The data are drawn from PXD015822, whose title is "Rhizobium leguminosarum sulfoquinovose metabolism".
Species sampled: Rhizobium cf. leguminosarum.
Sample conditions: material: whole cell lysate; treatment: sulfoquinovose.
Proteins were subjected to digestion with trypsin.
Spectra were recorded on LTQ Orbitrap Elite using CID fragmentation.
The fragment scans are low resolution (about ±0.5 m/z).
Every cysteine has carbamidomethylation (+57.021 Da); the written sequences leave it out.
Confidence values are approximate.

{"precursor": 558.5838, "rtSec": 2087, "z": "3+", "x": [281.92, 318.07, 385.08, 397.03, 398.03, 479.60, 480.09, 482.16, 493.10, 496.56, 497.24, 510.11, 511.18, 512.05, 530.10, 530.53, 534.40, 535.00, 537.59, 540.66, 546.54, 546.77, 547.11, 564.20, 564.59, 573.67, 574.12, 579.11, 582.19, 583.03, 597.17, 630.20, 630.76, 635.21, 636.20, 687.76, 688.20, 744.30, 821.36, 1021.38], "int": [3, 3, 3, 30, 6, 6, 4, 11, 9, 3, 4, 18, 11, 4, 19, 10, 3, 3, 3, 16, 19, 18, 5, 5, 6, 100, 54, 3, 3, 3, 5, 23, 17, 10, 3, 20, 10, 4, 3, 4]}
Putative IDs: {"EGLDLSTHGEAAYHSS": 0.99}
Formula: C70H104N20O28
Calculated monoisotopic mass: 1672.7329 Da
Precursor error: -2.0 ppm
Peak assignments: y4 493.10, y5 564.20, y6 635.21, y6(2+) 318.07, y8 821.36, y9(2+) 479.60, y10(2+) 530.10, y11(2+) 573.67, y12(2+) 630.20, y13(2+) 687.76, y14(2+) 744.30, b4-H2O 397.03, b5-H2O 510.11, b6-H2O 597.17, b10-H2O 1021.38, b11-H2O(2+) 546.77, b12-H2O(2+) 582.19, b4-H2O+i 398.03, y6+i 636.20